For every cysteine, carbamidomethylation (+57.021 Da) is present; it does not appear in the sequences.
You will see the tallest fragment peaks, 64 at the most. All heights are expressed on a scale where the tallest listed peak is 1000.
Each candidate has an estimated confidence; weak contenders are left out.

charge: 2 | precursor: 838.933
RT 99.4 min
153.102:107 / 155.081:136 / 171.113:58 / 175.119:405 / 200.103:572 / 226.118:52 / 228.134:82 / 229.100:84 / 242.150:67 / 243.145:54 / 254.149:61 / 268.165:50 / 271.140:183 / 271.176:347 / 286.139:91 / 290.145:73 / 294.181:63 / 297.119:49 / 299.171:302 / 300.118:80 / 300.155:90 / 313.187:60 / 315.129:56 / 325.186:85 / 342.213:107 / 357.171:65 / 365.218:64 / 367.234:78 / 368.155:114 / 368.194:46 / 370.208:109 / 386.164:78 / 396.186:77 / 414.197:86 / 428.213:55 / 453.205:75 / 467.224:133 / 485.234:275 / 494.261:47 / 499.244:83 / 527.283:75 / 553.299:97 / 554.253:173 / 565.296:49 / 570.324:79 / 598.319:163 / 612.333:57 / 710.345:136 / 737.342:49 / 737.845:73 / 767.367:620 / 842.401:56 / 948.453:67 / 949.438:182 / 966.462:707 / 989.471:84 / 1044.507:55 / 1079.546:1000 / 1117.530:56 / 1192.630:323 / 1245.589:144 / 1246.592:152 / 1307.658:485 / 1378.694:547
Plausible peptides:
* AGAVADILQAGGVTYDR (firm, 99%)
Modifications: none
Monoisotopic mass: 1675.8529 Da
Cleavages seen: 12 of 16
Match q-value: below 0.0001
Protein's organism: Ruegeria pomeroyi
Measured neutral mass: 1675.851 Da
Order not shown by the fragments: A1-A3, Q9-A10, G12-V13
Peak identities: 171.113 is int AV, 175.119 is y1+, 200.103 is b3+, 228.134 is int GAV, 242.150 is int LQ, 271.176 is a4+, 286.139 is int VAD, 290.145 is y2+, 299.171 is b4+, 300.155 is int ADI, 313.187 is int LQA, 342.213 is a5+, 370.208 is b5+, 453.205 is y3+, 467.224 is b6-H2O+, 485.234 is b6+, 554.253 is y4+, 570.324 is a7+, 598.319 is b7+, 710.345 is y6+, 767.367 is y7+, 948.453 is y9-H2O+, 949.438 is y9-NH3+, 966.462 is y9+, 1079.546 is y10+, 1192.630 is y11+, 1307.658 is y12+, 1378.694 is y13+
Probably mixed in: SDPMGAQFNYAEAFK/2 at m/z 838.37, with 294.181 is y2+, 300.118 is b3+, 365.218 is y3+, 494.261 is y4+, 565.296 is y5+, 842.401 is y7+, 989.471 is y8+, 1117.530 is y9+, 1245.589 is y11+

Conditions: The study covers Alteromonas macleodii and Ruegeria pomeroyi DSS-3. Sample conditions: strain: DSS-3; material: cells; medium: glucose + acetate. Digested with trypsin. The instrument in this experiment was Orbitrap Fusion.